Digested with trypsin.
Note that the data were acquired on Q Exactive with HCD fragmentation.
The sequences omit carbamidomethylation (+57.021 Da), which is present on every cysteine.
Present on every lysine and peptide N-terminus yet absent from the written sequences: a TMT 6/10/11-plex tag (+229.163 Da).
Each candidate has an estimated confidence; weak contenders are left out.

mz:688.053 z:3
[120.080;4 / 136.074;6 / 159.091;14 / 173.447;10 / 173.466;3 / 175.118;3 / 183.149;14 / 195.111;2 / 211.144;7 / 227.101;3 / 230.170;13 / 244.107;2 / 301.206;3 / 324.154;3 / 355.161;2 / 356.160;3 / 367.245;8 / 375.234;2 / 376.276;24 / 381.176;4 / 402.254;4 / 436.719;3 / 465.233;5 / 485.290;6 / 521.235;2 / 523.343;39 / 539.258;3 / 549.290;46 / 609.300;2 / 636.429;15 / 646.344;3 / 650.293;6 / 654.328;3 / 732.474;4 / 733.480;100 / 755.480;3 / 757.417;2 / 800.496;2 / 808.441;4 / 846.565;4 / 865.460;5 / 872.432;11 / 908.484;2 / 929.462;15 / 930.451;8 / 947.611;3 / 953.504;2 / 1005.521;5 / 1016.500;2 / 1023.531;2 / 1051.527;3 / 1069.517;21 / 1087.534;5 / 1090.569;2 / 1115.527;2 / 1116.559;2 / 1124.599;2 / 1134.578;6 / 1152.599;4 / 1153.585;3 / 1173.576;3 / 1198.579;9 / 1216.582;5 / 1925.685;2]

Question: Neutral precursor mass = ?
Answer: 2061.137 Da [(m/z − 1.00728) × 3].

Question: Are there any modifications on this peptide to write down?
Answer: Yes, it has oxidation on M3.

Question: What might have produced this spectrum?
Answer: ATM[+15.9949]PPEGWTIPLFK, secure, 99%

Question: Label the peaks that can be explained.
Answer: 733.480 [y4], 549.290 [b3], 523.343 [y2], 376.276 [y1], 929.462 [b7], 636.429 [y3], 183.149 [internal IP-CO], 159.091 [immonium W], 230.170 [tag ion], 872.432 [b6], 1198.579 [b9-H2O], 367.245 [y4^2], 211.144 [internal IP], 485.290 [b3-CH4SO], 865.460 [b7-CH4SO], 1216.582 [b9], 381.176 [internal PPEG], 808.441 [b6-CH4SO], 846.565 [y5], 402.254 [b2], 120.080 [immonium F], 324.154 [internal PPE], 227.101 [internal PE], 646.344 [b4], 947.611 [y6], 301.206 [b1], 1115.527 [b8], 244.107 [internal GW], 195.111 [internal PP]

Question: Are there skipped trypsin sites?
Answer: No missed sites.

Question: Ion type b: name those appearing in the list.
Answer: b1, b2, b3, b4, b6, b7, b8 and b9.